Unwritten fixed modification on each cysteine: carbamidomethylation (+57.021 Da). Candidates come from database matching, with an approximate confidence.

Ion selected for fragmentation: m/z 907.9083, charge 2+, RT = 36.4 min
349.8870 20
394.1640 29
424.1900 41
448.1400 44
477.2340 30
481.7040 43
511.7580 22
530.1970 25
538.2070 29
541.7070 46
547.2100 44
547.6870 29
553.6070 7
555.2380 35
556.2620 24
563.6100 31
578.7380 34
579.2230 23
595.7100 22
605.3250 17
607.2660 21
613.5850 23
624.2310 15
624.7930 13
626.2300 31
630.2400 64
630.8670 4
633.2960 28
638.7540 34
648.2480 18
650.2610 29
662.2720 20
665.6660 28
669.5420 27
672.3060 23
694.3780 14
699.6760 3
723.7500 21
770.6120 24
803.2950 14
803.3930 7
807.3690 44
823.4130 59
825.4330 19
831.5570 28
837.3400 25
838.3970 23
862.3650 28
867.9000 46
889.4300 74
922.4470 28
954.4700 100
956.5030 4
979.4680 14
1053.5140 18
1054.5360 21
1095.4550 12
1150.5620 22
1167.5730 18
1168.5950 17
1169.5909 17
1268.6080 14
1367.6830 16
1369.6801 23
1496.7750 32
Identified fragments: 448.1400: b3, 477.2340: internal-YEAI, 547.2100: b4, 630.2400: b5-H2O, 648.2480: b5, 694.3780: y6, 823.4130: y7, 954.4700: y8, 1053.5140: y9, 1150.5620: y10-NH3, 1167.5730: y10, 1268.6080: y11, 1367.6830: y12
Potential peptides:
1. (ac)-M(ox)EEVTNVMEYEAIAK: 99%
PTMs: acetylation on the N-terminus and oxidation on M1
Molecular formula: C77H123N17O29S2
Precursor error: -5.2 ppm
Backbone bonds with an ion: 7 of 14
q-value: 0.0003
Observed mass: 1813.802 Da
Order not fixed by the main ion series: M1-E3, Y10-K15

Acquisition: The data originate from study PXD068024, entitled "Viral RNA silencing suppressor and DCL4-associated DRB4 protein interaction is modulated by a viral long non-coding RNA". Sample from Nicotiana benthamiana. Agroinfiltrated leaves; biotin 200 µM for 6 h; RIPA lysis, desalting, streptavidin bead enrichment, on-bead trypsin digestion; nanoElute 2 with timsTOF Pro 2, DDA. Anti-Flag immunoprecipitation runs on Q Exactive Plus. Recorded for this sample: material: leaf; treatment: TurboID-EYFP-p14 (bait); extract: streptavidin enrichment of biotinylated proteins; dose: 200 µM biotin; time: 40 h post-infiltration plus 6 h biotin; method: timsTOF Pro 2, DDA. The digest was prepared with trypsin.